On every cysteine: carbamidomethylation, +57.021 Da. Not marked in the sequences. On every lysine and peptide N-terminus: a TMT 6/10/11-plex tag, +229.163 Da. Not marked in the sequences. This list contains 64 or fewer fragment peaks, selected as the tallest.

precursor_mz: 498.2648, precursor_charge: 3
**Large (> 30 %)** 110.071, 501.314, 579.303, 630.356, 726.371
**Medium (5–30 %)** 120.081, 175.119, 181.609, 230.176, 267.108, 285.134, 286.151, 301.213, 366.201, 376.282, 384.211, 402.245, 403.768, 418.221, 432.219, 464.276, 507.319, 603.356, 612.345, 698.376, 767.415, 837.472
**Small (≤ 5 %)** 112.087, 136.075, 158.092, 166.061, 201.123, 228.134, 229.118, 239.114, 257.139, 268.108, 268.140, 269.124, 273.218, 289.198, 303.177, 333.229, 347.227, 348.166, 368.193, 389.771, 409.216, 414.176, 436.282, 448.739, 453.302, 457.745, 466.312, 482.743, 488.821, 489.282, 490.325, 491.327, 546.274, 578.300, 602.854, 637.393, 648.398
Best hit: AYDFHEVVQR - very high
Formula: C65[13C]4H102N17[15N]O19
Explained intensity: 54%
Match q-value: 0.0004
Fragment matches: imm. H 110.071, imm. R-17 112.087, imm. F 120.081, imm. Y 136.075, y_1-17 158.092, y_1 175.119, int. EV-28 201.123, int. VQ 228.134, int. EV 229.118, int. HE-28 239.114, int. FH-28 257.139, int. HE 267.108, int. FH 285.134, y_2-17 286.151, y_2 303.177, y_6^2 384.211, y_3 402.245, int. FHE 414.176, b_5^2 432.219, y_7-18^2 448.739, y_7^2 457.745, y_4 501.314, b_7^2 546.274, y_5-18 612.345, y_5 630.356, b_4 726.371, y_6 767.415

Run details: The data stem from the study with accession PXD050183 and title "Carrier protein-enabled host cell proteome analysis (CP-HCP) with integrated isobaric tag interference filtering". The sample material stems from Escherichia coli. The protease here was trypsin. Fragment spectra were generated by HCD and measured on Orbitrap Fusion.